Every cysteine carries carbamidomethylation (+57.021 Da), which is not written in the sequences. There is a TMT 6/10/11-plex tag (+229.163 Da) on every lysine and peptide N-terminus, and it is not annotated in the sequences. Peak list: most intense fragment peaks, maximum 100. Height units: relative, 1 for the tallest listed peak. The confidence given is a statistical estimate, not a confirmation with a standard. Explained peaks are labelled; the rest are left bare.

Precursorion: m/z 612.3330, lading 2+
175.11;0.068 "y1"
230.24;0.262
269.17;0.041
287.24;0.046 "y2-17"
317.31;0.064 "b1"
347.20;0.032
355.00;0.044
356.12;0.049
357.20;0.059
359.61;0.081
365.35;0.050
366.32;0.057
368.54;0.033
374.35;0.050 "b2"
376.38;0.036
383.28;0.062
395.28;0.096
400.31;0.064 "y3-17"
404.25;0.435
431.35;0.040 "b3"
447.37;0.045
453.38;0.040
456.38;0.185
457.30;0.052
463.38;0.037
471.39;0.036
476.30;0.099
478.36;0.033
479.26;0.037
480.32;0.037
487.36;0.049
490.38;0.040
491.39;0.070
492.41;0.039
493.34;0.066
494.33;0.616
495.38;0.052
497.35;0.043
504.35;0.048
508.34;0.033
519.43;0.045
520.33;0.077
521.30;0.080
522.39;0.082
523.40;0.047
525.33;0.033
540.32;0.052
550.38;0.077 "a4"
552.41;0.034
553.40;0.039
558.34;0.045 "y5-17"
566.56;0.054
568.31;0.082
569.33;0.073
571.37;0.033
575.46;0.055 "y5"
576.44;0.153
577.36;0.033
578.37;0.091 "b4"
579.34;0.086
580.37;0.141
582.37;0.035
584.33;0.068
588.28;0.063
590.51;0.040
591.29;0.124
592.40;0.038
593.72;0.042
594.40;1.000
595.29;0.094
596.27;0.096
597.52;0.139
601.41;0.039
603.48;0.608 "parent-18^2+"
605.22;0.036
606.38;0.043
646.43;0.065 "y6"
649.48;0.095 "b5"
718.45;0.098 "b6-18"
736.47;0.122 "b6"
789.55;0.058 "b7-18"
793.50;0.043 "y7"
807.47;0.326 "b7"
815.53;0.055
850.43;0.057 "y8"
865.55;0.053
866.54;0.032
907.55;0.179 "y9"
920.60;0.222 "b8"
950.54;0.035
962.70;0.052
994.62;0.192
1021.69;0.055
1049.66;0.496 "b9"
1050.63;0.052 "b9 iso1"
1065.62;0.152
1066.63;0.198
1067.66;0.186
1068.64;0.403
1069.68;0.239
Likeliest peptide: SGGFASALER
Certainty: 0.99
Modifications: only the fixed ones
Elemental formula: C50[13C]4H87N14[15N]O17
Error: +0.5 ppm
Matched intensity: 28%
Source protein: Small ribosomal subunit protein bS1m (Mrps28, Q9CY16)
Organism: Mus musculus
Precursor neutral mass: 1222.651 Da
Residues the ladder does not order: none

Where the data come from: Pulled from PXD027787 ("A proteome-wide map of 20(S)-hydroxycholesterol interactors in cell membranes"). The biological material was derived from Mus musculus. The sample: strain: NIH3T3; material: cell lysate; extract: biotinylated 20(S)-hydroxycholesterol probe pulldown; method: TMT10plex labelling, real-time search. The peptides come from proteins digested with trypsin. MS2 fragmentation method: CID. Expect fragment mass errors of up to 0.5 m/z.